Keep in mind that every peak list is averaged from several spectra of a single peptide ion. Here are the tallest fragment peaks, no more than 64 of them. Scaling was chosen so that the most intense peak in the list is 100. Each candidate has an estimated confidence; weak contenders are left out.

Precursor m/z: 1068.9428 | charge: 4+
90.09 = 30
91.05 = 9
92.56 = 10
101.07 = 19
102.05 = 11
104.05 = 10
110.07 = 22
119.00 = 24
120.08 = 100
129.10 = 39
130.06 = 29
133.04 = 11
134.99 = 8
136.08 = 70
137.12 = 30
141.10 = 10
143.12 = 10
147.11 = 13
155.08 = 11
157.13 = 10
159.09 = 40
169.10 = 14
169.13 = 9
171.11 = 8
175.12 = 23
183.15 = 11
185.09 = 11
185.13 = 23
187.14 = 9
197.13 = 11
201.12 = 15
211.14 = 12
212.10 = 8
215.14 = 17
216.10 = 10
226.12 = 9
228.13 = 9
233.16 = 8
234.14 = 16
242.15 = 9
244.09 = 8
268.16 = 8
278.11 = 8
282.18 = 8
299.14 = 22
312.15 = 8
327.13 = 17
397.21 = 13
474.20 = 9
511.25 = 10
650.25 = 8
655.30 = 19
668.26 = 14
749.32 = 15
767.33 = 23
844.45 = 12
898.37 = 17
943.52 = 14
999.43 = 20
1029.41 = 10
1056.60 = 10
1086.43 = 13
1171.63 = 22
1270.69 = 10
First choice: DGEHQTVMMGWTGDN[Deamidated]GDPDNFFATLFSC[Carbamidomethyl]AASEQGSNYSK
Est. probability: 0.75
Lower-ranked matches: DGEHQTVMMGWTGDNGDPDN[Deamidated]FFATLFSC[Carbamidomethyl]AASEQGSNYSK (prob. 0.15)
Positional isomers that this scan does not fully resolve.
From protein: Dipeptide-binding protein (dppA, P23847) | Location: 423-461 | Species: Escherichia coli
Annotated peaks, taking the likeliest candidate:
- immonium F, 120.08
- immonium Y, 136.08
- immonium W, 159.09
- y1-H2O, 129.10
- b7, 767.33
- immonium H, 110.07
- y9, 999.43
- immonium Q, 101.07
- y6, 655.30
- internal TL, 215.14
- internal PDN, 327.13
- b8, 898.37
- y2, 234.14
- b7-H2O, 749.32
- internal TV, 201.12
- b6, 668.26
- y3, 397.21
- y1, 147.11
- b10, 1086.43
- immonium C(cam), 133.04
- immonium E, 102.05
- internal TL-H2O, 197.13
- immonium M, 104.05
- y4, 511.25
- b9, 1029.41
- internal TL-CO, 187.14
- internal PDNF, 474.20
- b6-H2O, 650.25
- internal NY, 278.11

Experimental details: Species sampled: Escherichia coli. The method of fragmentation was HCD.